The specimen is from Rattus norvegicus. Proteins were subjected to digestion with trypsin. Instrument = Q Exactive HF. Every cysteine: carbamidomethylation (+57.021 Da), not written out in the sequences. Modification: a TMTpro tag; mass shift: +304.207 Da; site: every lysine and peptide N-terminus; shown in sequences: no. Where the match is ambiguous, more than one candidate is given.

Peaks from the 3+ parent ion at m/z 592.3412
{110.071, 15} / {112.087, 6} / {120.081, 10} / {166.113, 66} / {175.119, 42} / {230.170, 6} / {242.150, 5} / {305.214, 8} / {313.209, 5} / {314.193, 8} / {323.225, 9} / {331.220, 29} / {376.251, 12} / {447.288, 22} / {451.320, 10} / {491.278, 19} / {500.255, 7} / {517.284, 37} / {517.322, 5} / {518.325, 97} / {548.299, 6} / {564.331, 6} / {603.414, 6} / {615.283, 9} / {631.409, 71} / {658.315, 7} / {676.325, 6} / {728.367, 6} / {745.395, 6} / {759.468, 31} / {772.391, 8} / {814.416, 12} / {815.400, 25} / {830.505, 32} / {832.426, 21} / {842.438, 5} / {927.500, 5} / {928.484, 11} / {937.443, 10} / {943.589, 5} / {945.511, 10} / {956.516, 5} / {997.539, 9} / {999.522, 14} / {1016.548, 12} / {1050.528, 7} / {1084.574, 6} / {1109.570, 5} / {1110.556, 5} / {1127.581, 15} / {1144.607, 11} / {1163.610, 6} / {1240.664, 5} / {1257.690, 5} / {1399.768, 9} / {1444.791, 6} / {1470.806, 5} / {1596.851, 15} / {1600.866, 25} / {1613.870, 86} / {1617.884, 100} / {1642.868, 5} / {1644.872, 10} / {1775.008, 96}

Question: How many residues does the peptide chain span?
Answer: Residues: 14.

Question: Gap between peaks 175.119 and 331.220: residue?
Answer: Delta = 156.101; match: arginine (R) (residue mass 156.101).

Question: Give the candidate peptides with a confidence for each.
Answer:
  AAAIQAISLDADRR | 0.99

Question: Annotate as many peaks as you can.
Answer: [(112.087, "immonium R-NH3"), (166.113, "y2^2+"), (175.119, "y1"), (242.150, "int. IQ"), (305.214, "intact tag"), (313.209, "y2-H2O"), (314.193, "y2-NH3"), (331.220, "y2"), (376.251, "b1"), (447.288, "b2"), (500.255, "y4-NH3"), (517.284, "y4"), (518.325, "b3"), (603.414, "a4"), (615.283, "y5-NH3"), (631.409, "b4"), (728.367, "y6-NH3"), (745.395, "y6"), (759.468, "b5"), (814.416, "y7-H2O"), (815.400, "y7-NH3"), (830.505, "b6"), (832.426, "y7"), (927.500, "y8-H2O"), (928.484, "y8-NH3"), (943.589, "b7"), (945.511, "y8"), (999.522, "y9-NH3"), (1016.548, "y9"), (1127.581, "y10-NH3"), (1144.607, "y10"), (1240.664, "y11-NH3"), (1257.690, "y11"), (1399.768, "y13"), (1444.791, "b12"), (1775.008, "p")]

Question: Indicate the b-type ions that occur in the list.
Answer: b1, b2, b3, b4, b5, b6, b7 and b12.

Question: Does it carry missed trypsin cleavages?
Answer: Yes: after R13 (1 in all).

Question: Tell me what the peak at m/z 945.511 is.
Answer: m/z 945.511 is assigned as y8, that is, the last 8 residues (ISLDADRR), charge 1+.